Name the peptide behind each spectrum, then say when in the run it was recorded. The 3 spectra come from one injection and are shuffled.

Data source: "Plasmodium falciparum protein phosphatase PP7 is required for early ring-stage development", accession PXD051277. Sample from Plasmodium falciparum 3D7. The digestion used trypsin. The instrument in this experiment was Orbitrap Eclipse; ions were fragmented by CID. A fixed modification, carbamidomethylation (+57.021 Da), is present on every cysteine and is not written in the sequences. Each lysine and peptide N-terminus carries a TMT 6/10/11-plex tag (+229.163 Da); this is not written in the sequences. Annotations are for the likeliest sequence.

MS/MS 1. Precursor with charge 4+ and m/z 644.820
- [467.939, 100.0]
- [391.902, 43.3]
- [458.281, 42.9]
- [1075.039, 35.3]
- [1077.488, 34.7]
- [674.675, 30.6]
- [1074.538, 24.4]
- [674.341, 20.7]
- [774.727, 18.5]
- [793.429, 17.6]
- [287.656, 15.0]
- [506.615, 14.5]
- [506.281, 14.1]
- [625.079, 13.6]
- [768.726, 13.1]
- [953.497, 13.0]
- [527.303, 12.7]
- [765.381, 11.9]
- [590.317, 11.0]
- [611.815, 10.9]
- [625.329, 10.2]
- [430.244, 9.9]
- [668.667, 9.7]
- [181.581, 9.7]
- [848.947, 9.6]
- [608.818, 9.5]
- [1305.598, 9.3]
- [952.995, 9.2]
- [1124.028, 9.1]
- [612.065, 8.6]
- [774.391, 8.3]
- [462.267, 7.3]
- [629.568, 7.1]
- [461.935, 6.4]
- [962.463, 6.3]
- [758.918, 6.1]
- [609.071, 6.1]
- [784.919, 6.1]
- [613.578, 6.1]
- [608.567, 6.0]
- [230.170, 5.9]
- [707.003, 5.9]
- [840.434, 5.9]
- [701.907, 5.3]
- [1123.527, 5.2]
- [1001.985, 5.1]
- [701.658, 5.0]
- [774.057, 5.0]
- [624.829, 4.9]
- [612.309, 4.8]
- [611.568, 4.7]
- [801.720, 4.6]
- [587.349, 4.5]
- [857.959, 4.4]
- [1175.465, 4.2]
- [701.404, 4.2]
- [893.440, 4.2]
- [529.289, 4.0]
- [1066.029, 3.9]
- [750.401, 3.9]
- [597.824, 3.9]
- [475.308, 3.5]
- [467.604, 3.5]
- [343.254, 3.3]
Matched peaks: y4++ at 287.656, y7++ +KLE at 587.349, y7+++ at 391.902, y8+++ +D at 430.244, y9++ +I at 701.404, y9+++ at 467.939, y10++ +D at 758.918, y10+++ at 506.281, y14+++ at 707.003, b1 +I at 343.254, b2 +D at 458.281, b4 +CF at 765.381, b5 +Q at 893.440, b7 +S[+79.9663]D at 1175.465, b12++ at 1001.985, b14++ +NE at 1123.527, y10-NH3++ at 750.401, y11-H3PO4++ at 793.429, b6-H3PO4 at 962.463, b7-H3PO4 at 1077.488, b9-H3PO4 at 1305.598, b12-H3PO4++ at 952.995, b14-H3PO4++ at 1074.538, a3 at 590.317, whole tag at 230.170, y10+++ 13C at 506.615, y9++ 13C at 701.907, b12-H3PO4++ 13C at 953.497, b14-H3PO4++ 13C at 1075.039, b14++ 13C at 1124.028
Candidate: IDCFQS[+79.9663]DIDKLENERR
Match confidence: 99%
Also possible: none in contention
Recorded at 104.6 min

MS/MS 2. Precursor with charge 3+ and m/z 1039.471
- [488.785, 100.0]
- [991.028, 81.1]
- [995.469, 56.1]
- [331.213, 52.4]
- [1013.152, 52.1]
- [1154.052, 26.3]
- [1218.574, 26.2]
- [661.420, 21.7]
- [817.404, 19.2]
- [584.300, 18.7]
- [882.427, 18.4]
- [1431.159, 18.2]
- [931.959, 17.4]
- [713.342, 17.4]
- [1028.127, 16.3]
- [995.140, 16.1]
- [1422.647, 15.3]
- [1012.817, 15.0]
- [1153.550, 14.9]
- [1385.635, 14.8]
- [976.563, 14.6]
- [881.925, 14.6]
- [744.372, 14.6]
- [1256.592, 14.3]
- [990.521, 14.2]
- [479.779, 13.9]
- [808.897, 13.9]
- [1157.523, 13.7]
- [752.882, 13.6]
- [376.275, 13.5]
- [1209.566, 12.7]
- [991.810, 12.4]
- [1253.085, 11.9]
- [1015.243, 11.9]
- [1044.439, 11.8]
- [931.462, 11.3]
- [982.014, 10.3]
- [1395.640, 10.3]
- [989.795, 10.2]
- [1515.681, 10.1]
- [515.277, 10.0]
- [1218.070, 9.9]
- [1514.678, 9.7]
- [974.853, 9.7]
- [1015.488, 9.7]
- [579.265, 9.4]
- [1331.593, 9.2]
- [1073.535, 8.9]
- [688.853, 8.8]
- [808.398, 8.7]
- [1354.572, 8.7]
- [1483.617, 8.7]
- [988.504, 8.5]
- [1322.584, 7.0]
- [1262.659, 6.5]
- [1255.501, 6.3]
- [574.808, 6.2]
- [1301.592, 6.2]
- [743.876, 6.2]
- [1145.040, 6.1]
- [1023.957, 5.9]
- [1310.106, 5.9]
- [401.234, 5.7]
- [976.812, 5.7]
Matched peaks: y1 +K at 376.275, y3 +ER at 661.420, y3++ at 331.213, y6 +SLD at 976.563, y6++ at 488.785, y8++ +GD at 574.808, y9 +N at 1262.659, y10++ +N at 688.853, y11++ +Q at 752.882, y12++ +E at 817.404, y13++ +E at 881.925, y14++ +V at 931.462, y17++ +GNI at 1073.535, y18++ +C at 1153.550, y19++ +E at 1218.070, b2 +GN at 401.234, b3 +N at 515.277, b9 at 1255.501, b10 +V at 1354.572, b11 +E at 1483.617, y6-H2O++ at 479.779, y11-H2O++ at 743.876, y11-NH3++ at 744.372, y12-H2O++ at 808.398, y12-NH3++ at 808.897, y18-NH3++ at 1145.040, y19-NH3++ at 1209.566, b4-H3PO4 at 584.300, b5-H3PO4 at 713.342, b8-H3PO4 at 1044.439, b9-H3PO4 at 1157.523, b10-H3PO4 at 1256.592, b11-H3PO4 at 1385.635, b12-H3PO4 at 1514.678, y13++ 13C at 882.427, y14++ 13C at 931.959, y18++ 13C at 1154.052, y19++ 13C at 1218.574, b12-H3PO4 13C at 1515.681
Candidate: GNNS[+79.9663]ECGNIVEEQNNGDSLDERK
Match confidence: 99%
Also possible: none in contention
Recorded at 55.9 min

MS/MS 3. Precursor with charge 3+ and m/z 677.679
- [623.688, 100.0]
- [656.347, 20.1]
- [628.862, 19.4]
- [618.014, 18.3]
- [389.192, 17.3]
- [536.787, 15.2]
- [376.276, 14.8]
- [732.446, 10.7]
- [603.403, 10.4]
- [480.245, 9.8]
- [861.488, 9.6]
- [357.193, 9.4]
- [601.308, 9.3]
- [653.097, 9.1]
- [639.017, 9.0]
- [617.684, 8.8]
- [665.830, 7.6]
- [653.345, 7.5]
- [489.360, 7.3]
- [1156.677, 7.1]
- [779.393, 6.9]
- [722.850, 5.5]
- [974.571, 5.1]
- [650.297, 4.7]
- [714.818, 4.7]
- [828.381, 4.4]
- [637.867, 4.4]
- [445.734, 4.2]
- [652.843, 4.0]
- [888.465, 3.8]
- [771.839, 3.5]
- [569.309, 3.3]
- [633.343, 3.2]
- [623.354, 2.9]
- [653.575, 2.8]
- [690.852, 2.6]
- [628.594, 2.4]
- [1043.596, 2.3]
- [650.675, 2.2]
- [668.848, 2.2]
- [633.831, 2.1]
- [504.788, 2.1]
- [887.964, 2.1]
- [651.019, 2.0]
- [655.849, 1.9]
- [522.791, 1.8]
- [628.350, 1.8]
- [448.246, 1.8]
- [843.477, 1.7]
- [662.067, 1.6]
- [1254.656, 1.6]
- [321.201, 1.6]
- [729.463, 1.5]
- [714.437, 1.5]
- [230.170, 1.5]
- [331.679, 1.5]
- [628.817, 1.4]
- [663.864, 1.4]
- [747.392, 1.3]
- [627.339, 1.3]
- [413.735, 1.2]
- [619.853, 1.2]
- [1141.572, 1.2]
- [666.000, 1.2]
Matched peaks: y1 +K at 376.276, y2 +L at 489.360, y3 +N at 603.403, y4 +E at 732.446, y5 +E at 861.488, y6 +I at 974.571, y7 +S[+79.9663] at 1141.572, y8 +L at 1254.656, b3++ +RM[+15.9949]E at 331.679, b4++ +D at 389.192, b5++ +L at 445.734, b8++ +S[+79.9663]IE at 650.297, b9++ +E at 714.818, b10++ +N at 771.839, b11++ +L at 828.381, y4-H2O at 714.437, y5-H2O at 843.477, y7-H3PO4 at 1043.596, y8-H3PO4 at 1156.677, b6-H3PO4++ at 480.245, b7-H3PO4++ at 536.787, b8-H3PO4++ at 601.308, b9-H3PO4++ at 665.830, b10-H3PO4++ at 722.850, b11-H3PO4++ at 779.393, parent-CH4SO+++ at 656.347, whole tag at 230.170
Candidate: RM[+15.9949]EDLS[+79.9663]IEENLK
Match confidence: 99%
Also possible: none in contention
Recorded at 73.5 min